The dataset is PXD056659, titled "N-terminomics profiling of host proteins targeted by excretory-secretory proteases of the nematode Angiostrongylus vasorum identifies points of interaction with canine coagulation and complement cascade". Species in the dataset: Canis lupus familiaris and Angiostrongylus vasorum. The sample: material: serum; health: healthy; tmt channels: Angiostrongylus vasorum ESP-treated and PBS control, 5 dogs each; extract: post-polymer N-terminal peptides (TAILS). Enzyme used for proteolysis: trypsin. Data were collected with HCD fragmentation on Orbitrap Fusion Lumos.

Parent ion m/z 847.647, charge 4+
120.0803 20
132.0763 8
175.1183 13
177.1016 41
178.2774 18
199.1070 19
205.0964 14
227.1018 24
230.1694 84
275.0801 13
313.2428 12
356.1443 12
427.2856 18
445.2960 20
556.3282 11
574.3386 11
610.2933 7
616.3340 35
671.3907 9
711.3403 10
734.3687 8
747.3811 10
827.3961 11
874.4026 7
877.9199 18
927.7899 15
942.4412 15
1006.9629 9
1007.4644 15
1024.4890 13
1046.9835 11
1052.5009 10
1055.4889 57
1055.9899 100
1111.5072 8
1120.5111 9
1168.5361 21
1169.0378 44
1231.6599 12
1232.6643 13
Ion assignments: 175.1183 y1+ | 610.2933 y5+ | 711.3403 y6+ | 874.4026 y7+ | 1231.6599 y8+ | 616.3340 y8++ | 747.3811 y10++ | 827.3961 y11++ | 877.9199 y12++ | 942.4412 y13++ | 1006.9629 y14++ | 1055.4889 y15++ | 1168.5361 y17++ | 205.0964 b2+ | 1052.5009 b7+ | 1046.9835 y15-NH3++ | 177.1016 a2+ | 199.1070 internal PE-CO | 227.1018 internal PE | 275.0801 internal NC(cam) | 356.1443 internal EPE | 427.2856 internal SK(tmt)-H2O | 445.2960 internal SK(tmt) | 556.3282 internal ESK(tmt)-H2O | 574.3386 internal ESK(tmt) | 671.3907 internal ESK(tmt)P | 734.3687 internal C(cam)ESK(tmt) | 120.0803 F immonium | 230.1694 whole tag | 1007.4644 y14++ 13C | 1055.9899 y15++ 13C | 1169.0378 y17++ 13C | 1232.6643 y8+ 13C
Sequence: GFNC(cam)ESK(tmt)PEPEETC(cam)FDK(tmt)YTGNTYR
Confidence: very strong, 99%
Molecular formula: C141[13C]8H221N35[15N]2O49S2 | Theoretical neutral mass: 3386.5589 Da | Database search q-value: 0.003 | Observed mass: 3386.559 Da | Order not shown by the fragments: G1-F2, N3-K7, P8-E9, F15-D16, G20-Y23